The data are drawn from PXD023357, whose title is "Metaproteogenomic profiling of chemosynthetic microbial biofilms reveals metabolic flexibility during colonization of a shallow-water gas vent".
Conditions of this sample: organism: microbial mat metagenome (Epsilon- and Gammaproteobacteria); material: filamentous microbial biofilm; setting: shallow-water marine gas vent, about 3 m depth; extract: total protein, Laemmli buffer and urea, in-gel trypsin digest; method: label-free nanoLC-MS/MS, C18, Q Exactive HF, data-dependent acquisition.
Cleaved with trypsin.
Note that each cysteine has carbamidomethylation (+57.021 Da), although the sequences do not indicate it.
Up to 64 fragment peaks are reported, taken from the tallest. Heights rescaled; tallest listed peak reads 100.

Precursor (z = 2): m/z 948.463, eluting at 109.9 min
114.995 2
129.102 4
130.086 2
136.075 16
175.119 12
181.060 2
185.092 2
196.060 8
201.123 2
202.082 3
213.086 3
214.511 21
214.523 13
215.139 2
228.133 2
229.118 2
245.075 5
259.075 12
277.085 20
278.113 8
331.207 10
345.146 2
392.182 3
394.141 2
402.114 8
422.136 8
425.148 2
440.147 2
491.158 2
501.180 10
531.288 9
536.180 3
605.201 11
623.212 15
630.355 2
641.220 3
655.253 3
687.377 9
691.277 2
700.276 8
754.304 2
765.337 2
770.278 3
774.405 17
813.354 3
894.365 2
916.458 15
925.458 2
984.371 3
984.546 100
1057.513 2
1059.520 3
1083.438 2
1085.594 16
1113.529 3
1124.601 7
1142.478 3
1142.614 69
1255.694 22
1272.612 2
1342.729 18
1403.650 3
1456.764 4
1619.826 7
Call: EM(ox)YNSLGTPISGVAEGVR
ID confidence: 99%
Formula: C80H130N22O29S
Calculated mass: 1894.9095 Da
Matched intensity: 74%
Backbone bonds with an ion: 13 of 17
Observed mass: 1894.911 Da
Residues the ladder does not order: E1-M2, P9-I10, A14-E15, G16-V17
Fragment matches: y10 (984.546), y12 (1142.614), y13 (1255.694), b2 (277.085), y14 (1342.729), y8 (774.405), y11 (1085.594), immonium Y (136.075), b5-H2O (623.212), precursor-CH4SO²⁺ (916.458), b2-H2O (259.075), y1 (175.119), y3 (331.207), y5 (531.288), y7 (687.377), int. YN (278.113), b3-H2O (422.136), y12-H2O (1124.601), y16 (1619.826), y15 (1456.764), b2-CH4SO (213.086), int. NS (202.082), b4-H2O (536.180), b5 (641.220), int. GVA (228.133), b3 (440.147), b6 (754.304), int. M(ox)YN (425.148), y6 (630.355), b8-H2O (894.365), int. SL (201.123)